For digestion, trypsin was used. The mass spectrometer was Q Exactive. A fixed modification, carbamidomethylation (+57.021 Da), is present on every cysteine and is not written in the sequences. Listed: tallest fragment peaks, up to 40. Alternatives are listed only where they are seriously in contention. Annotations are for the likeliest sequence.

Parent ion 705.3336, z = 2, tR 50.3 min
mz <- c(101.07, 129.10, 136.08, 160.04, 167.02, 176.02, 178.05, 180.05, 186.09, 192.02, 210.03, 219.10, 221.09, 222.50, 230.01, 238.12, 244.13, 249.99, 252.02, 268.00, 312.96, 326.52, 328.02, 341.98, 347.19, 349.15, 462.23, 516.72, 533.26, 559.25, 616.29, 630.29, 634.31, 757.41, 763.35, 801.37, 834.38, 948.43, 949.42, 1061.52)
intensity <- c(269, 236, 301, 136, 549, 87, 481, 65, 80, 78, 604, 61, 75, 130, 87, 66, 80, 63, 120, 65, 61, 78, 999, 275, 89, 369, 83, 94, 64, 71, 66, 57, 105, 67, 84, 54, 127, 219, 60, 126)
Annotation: 219.10 is y(2), 347.19 is y(3), 533.26 is y(5), 634.31 is y(6), 763.35 is y(7), 834.38 is y(8), 1061.52 is y(10), 221.09 is b(2), 349.15 is b(3), 462.23 is b(4), 948.43 is b(9), 616.29 is y(6)-H2O, 559.25 is b(5)-NH3, 630.29 is b(6)-NH3, 101.07 is imm Q, 136.08 is imm Y
Peptide call: YGQLNAETADKAE [almost certain]
Mods: none
Molecular formula: C59H92N16O24
Theoretical neutral mass: 1408.6470 Da
Error: +4.0 ppm
Intensity explained: 32%
Precursor neutral mass: 1408.653 Da
Stretches of unproven order: Y1-G2, A12-E13